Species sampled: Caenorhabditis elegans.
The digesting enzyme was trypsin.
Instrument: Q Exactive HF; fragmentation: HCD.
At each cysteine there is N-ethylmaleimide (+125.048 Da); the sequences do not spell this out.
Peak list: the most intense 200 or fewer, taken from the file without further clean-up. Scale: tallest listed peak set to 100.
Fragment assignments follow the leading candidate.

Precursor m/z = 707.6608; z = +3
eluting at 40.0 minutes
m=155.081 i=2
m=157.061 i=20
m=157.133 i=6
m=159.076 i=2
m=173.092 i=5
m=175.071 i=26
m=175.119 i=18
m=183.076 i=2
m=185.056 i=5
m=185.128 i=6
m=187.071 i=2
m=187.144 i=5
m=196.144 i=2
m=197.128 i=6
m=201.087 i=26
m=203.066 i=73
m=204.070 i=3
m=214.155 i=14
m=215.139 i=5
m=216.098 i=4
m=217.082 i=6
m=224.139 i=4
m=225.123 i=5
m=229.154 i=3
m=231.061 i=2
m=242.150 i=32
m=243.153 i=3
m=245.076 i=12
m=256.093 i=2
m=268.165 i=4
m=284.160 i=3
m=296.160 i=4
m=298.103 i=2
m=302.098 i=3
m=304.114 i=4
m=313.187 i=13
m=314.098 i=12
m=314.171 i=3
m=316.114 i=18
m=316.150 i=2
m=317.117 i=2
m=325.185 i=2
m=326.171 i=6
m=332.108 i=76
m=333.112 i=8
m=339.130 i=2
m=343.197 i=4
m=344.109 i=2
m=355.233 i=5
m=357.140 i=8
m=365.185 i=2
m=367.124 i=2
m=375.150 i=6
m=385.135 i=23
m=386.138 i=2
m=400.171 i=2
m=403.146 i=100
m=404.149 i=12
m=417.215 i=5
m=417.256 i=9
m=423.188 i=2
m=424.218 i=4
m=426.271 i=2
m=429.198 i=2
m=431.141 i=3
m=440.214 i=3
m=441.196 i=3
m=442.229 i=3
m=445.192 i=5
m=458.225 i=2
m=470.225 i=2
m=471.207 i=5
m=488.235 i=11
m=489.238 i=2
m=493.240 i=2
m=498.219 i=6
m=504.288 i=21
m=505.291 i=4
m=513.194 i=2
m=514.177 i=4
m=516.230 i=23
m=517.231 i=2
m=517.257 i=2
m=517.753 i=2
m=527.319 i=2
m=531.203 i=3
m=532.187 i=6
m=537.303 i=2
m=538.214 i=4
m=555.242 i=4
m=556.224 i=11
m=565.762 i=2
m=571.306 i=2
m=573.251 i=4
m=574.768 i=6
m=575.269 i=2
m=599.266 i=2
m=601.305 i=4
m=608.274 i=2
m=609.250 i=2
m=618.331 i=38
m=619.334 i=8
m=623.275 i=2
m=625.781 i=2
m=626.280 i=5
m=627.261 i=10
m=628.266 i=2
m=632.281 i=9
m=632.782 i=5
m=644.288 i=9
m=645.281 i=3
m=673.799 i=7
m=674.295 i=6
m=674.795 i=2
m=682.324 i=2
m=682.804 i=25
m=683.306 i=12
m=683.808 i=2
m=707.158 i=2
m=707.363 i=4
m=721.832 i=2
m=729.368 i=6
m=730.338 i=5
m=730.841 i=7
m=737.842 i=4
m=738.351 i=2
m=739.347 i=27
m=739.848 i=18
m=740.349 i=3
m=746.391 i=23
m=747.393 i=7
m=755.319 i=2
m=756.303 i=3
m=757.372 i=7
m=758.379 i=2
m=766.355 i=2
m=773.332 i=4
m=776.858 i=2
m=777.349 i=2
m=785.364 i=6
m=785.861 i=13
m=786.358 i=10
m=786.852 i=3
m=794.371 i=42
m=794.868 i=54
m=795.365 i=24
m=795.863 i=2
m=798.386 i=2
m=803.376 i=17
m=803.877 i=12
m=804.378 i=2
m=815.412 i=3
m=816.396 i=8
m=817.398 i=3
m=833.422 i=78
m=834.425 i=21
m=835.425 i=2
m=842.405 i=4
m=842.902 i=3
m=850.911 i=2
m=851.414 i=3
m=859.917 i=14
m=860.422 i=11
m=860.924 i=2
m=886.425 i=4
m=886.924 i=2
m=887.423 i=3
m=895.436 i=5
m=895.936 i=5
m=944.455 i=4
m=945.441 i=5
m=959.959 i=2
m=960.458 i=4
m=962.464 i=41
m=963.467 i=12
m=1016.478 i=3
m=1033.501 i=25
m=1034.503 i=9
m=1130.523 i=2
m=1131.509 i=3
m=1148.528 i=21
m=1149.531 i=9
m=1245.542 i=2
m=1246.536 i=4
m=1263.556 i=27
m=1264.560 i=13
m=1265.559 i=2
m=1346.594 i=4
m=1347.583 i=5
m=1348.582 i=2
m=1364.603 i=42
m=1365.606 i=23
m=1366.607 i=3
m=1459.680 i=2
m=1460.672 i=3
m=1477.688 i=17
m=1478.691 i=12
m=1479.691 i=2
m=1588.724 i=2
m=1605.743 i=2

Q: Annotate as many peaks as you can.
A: {"157.133": "internal AI-CO", "159.076": "internal DA-CO", "173.092": "internal EA-CO", "175.071": "a2", "175.119": "y1", "183.076": "internal EA-H2O", "185.056": "b2-H2O", "185.128": "internal AI", "187.071": "internal DA", "187.144": "internal LT-CO", "197.128": "internal LT-H2O", "201.087": "internal EA", "203.066": "b2", "204.070": "b2 iso1", "214.155": "internal IQ-CO", "215.139": "internal LT", "216.098": "internal SQ", "217.082": "internal TD", "231.061": "internal DD", "242.150": "internal IQ", "243.153": "internal IQ iso1", "245.076": "internal DE", "296.160": "internal EAI-H2O", "298.103": "internal DEA-H2O", "302.098": "internal DDA", "304.114": "a3", "313.187": "internal AIQ", "314.098": "b3-H2O", "314.171": "internal EAI", "316.114": "internal DEA", "317.117": "internal DEA iso1", "325.185": "internal QLT-H2O", "332.108": "b3", "333.112": "b3 iso1", "343.197": "internal QLT", "355.233": "internal IQL", "365.185": "y5-NH3^2", "375.150": "a4", "385.135": "b4-H2O", "386.138": "b4-H2O iso1", "403.146": "b4", "404.149": "b4 iso1", "417.215": "y6^2", "417.256": "y2", "426.271": "internal AIQL", "429.198": "internal DEAI", "431.141": "internal DDAE", "442.229": "internal EAIQ", "445.192": "internal LTDD", "458.225": "internal QLTD", "488.235": "a5", "489.238": "a5 iso1", "498.219": "b5-H2O", "504.288": "y3", "505.291": "y3 iso1", "516.230": "b5", "517.231": "b5 iso1", "517.257": "y8^2", "565.762": "y9-H2O^2", "574.768": "y9^2", "575.269": "y9^2 iso1", "601.305": "y4-NH3", "618.331": "y4", "619.334": "y4 iso1", "623.275": "y10-H2O^2", "626.280": "b6-H2O", "627.261": "b6-NH3", "628.266": "b6-NH3 iso1", "632.281": "y10^2", "632.782": "y10^2 iso1", "644.288": "b6", "673.799": "y11-H2O^2", "674.295": "y11-H2O^2 iso1", "674.795": "y11-H2O^2 iso2", "682.804": "y11^2", "683.306": "y11^2 iso1", "683.808": "y11^2 iso2", "729.368": "y5-NH3", "730.338": "y12-H2O^2", "730.841": "y12-NH3^2", "739.347": "y12^2", "739.848": "y12^2 iso1", "740.349": "y12^2 iso2", "746.391": "y5", "747.393": "y5 iso1", "757.372": "b7", "758.379": "b7 iso1", "794.371": "y13-H2O^2", "794.868": "y13-NH3^2", "795.365": "y13-NH3^2 iso1", "795.863": "y13-NH3^2 iso2", "803.376": "y13^2", "803.877": "y13^2 iso1", "804.378": "y13^2 iso2", "815.412": "y6-H2O", "816.396": "y6-NH3", "817.398": "y6-NH3 iso1", "833.422": "y6", "834.425": "y6 iso1", "835.425": "y6 iso2", "850.911": "y14-H2O^2", "851.414": "y14-H2O^2 iso1", "859.917": "y14^2", "860.422": "y14^2 iso1", "860.924": "y14^2 iso2", "886.425": "y15-H2O^2", "886.924": "y15-H2O^2 iso1", "887.423": "y15-H2O^2 iso2", "895.436": "y15^2", "895.936": "y15^2 iso1", "944.455": "y7-H2O", "945.441": "y7-NH3", "959.959": "y16^2", "960.458": "y16^2 iso1", "962.464": "y7", "963.467": "y7 iso1", "1016.478": "y8-NH3", "1033.501": "y8", "1034.503": "y8 iso1", "1130.523": "y9-H2O", "1131.509": "y9-NH3", "1148.528": "y9", "1149.531": "y9 iso1", "1245.542": "y10-H2O", "1246.536": "y10-NH3", "1263.556": "y10", "1264.560": "y10 iso1", "1265.559": "y10 iso2", "1346.594": "y11-H2O", "1347.583": "y11-NH3", "1348.582": "y11-NH3 iso1", "1364.603": "y11", "1365.606": "y11 iso1", "1366.607": "y11 iso2", "1459.680": "y12-H2O", "1460.672": "y12-NH3", "1477.688": "y12", "1478.691": "y12 iso1", "1479.691": "y12 iso2", "1588.724": "y13-NH3", "1605.743": "y13"}

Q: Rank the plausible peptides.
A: SDEAIQLTDDAESQNSK(gg)R (confidence 99%)

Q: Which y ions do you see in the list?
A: y1, y2, y3, y4, y5, y6, y7, y8, y9, y10, y11, y12, y13, y14, y15 and y16.

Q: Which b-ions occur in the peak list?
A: b2, b3, b4, b5, b6 and b7.

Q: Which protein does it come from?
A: Serine incorporator 1 (CELE_Y57E12AL.1, H2KZT9), residues 356 to 373.